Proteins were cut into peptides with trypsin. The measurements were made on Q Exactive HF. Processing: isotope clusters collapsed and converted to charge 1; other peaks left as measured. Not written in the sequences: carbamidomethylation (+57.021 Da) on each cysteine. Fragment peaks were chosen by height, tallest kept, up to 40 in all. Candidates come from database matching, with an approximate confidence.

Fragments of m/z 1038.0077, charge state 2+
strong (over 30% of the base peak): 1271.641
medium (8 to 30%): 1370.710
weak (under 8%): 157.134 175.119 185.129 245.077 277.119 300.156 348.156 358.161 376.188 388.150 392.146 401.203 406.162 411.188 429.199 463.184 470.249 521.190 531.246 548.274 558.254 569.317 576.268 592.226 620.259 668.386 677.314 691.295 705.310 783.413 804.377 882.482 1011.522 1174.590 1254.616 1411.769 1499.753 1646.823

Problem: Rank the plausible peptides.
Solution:
- ALDEFEVPYEVDVVSAHR (high)

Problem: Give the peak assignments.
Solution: 175.119 (y1), 470.249 (y4), 569.317 (y5), 668.386 (y6), 783.413 (y7), 882.482 (y8), 1011.522 (y9), 1174.590 (y10), 1271.641 (y11), 1370.710 (y12), 1499.753 (y13), 1646.823 (y14), 185.129 (b2), 300.156 (b3), 429.199 (b4), 576.268 (b5), 705.310 (b6), 804.377 (b7), 1254.616 (y11-NH3), 411.188 (b4-H2O), 558.254 (b5-H2O), 157.134 (a2), 401.203 (a4), 548.274 (a5), 677.314 (a6), 245.077 (int(DE)), 277.119 (int(EF)), 358.161 (int(LDE)), 376.188 (int(FEV)), 388.150 (int(EFE-H2O)), 392.146 (int(DEF)), 406.162 (int(EFE)), 521.190 (int(DEFE))

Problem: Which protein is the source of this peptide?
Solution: N5-carboxyaminoimidazole ribonucleotide mutase (purE, A0ABY3Z507), residues 28 to 45.

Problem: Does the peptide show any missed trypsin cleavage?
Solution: Missed cleavages: none.

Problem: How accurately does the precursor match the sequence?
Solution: The calculated m/z is 1038.0076, so the error is +0.1 ppm.